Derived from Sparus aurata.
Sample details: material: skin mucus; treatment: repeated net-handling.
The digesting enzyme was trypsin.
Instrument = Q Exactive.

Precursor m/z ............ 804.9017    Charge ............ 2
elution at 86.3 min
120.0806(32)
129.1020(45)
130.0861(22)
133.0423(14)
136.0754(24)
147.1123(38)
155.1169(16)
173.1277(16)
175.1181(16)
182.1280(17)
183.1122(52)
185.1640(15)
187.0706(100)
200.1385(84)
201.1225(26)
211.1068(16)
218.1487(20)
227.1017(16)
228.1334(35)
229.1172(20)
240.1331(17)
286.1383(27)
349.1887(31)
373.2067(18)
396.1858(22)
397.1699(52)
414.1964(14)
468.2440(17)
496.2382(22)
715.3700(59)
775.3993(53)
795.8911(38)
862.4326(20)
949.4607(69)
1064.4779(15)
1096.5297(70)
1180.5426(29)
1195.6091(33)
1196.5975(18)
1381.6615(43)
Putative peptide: QVGEVFSSPETVMAK
Est. probability: 99%
Could also be: nothing close
PTMs: none; Chemical formula: C70H113N17O24S; Error: +1.5 ppm; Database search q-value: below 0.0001; Protein: Exocyst complex component 5 (EXOC5, A0A671UQN4); Position in protein: 260-274; Measured neutral mass: 1607.789 Da; Residues the ladder does not order: Q1-V2, G3-E4, P9-V12
Ions assigned:
| m/z | ion |
|---|---|
| 120.0806 | immonium F |
| 129.1020 | y1-H2O |
| 130.0861 | y1-NH3 |
| 147.1123 | y1 |
| 187.0706 | internal-GE |
| 200.1385 | a2 |
| 201.1225 | y2-NH3 |
| 211.1068 | b2-NH3 |
| 218.1487 | y2 |
| 227.1017 | internal-PE |
| 228.1334 | b2 |
| 229.1172 | internal-EV |
| 286.1383 | internal-VGE |
| 349.1887 | y3 |
| 396.1858 | b4-H2O |
| 397.1699 | b4-NH3 |
| 414.1964 | b4 |
| 496.2382 | b5-NH3 |
| 775.3993 | y7 |
| 795.8911 | p-H2O(2+) |
| 862.4326 | y8 |
| 949.4607 | y9 |
| 1096.5297 | y10 |
| 1195.6091 | y11 |
| 1381.6615 | y13 |